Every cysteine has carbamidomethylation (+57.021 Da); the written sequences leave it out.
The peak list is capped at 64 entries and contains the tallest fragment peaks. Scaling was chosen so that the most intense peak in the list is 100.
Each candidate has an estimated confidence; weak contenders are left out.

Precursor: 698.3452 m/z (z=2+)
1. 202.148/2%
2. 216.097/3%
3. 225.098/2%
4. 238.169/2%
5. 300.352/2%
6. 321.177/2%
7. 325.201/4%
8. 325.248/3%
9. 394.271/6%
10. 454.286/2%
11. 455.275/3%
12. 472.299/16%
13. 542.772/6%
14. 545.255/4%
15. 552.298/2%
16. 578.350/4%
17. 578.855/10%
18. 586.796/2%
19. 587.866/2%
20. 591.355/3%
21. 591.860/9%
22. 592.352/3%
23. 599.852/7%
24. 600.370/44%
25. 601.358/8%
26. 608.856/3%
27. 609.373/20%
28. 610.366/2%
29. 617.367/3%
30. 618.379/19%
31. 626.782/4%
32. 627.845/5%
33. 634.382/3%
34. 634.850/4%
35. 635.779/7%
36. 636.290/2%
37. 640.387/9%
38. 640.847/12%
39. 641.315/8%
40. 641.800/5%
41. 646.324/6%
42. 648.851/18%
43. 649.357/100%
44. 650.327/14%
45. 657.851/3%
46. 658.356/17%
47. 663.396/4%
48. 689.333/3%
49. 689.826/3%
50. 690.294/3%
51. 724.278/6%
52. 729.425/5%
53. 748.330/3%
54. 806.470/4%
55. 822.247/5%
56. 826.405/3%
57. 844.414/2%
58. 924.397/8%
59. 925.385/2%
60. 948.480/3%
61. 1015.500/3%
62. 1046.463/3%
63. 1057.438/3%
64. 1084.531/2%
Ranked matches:
1. R(+6)R(+6)S(ph)PS(ph)PAPPPR(+6) [65%]
2. anything else [35%]
Peaks accounted for:
649.357	precursor-H3PO4²⁺
472.299	y4
640.387	y6
924.397	b7
394.271	b3-H3PO4
806.470	y8-H3PO4
826.405	b7-H3PO4
325.248	b2
689.333	precursor-H2O²⁺
689.826	precursor-NH3²⁺
455.275	y4-NH3
454.286	y4-H2O

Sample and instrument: Sample origin: Homo sapiens. Conditions of this sample: strain: Jurkat (CD22BBz CAR clone) co-incubated with NALM6; material: cells; time: 15 min co-incubation; extract: phosphopeptides (TiO2 and Fe-NTA enrichment); fraction: high pH fraction 11. The protein sample was treated with trypsin for digestion. MS instrument: Q Exactive HF-X | fragmentation: HCD.